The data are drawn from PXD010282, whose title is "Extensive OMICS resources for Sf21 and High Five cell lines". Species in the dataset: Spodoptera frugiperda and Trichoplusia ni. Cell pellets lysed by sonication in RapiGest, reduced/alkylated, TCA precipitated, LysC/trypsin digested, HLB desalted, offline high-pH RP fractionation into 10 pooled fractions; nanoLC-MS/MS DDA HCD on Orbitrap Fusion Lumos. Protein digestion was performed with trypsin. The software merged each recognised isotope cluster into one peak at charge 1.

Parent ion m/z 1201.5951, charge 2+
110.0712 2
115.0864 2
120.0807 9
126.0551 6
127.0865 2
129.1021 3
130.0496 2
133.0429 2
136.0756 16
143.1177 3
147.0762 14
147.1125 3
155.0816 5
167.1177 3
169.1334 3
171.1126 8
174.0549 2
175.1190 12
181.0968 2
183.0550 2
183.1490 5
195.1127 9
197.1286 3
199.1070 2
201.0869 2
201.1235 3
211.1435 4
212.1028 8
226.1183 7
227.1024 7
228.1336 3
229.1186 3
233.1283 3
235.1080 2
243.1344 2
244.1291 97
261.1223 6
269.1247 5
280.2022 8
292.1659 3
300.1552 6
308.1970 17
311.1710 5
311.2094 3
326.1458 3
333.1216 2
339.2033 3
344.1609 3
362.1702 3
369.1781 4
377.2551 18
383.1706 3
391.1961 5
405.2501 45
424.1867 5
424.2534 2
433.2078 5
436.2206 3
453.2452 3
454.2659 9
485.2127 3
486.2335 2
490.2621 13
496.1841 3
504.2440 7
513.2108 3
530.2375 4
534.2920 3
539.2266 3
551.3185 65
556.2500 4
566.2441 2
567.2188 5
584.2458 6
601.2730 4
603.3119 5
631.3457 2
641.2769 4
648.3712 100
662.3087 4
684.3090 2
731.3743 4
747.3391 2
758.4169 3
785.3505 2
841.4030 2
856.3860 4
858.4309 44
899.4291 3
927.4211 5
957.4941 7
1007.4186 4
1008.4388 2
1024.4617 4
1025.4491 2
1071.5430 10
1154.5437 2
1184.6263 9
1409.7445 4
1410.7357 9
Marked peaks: 147.08 y1 +Q, 244.13 y2 +P, 454.27 y4 +PL, 551.32 y5 +P, 648.37 y6 +P, 155.08 b2 +GP, 269.12 b3 +N, 383.17 b4 +N, 530.24 b5 +F, 601.27 b6 +A, 1024.46 b9 +PYY, 130.05 y1-NH3, 226.12 y2-H2O, 227.10 y2-NH3, 339.20 y3-H2O, 534.29 y5-NH3, 631.35 y6-NH3, 513.21 b5-NH3, 584.25 b6-NH3, 1007.42 b9-NH3, 127.09 a2, 143.12 internal AV-CO, 167.12 internal PP-CO, 171.11 internal AV, 181.10 internal PT-H2O, 183.15 internal PL-CO, 195.11 internal PP, 199.11 internal PT, 211.14 internal PL, 212.10 internal PN, 228.13 internal VQ, 233.13 internal PY-CO, 235.11 internal YA, 261.12 internal PY, 292.17 internal PPP, 308.20 internal PPL, 326.15 internal PNN, 344.16 internal YPT-H2O, 362.17 internal YPT, 405.25 internal PPPL, 424.19 internal PYY, 433.21 internal PTYA, 504.24 internal PTYAA, 603.31 internal PTYAAV, 785.35 internal PYYPTY, 120.08 immonium F, 136.08 immonium Y
Possible peptides:
1. GPNNFAPYYPTYAAVQPPPLPQ 99%
Modified residues: none; Chemical formula: C115H160N26O31; Calculated mass: 2401.1743 Da; Mass error: +0.6 ppm; Bonds covered: 11 of 21; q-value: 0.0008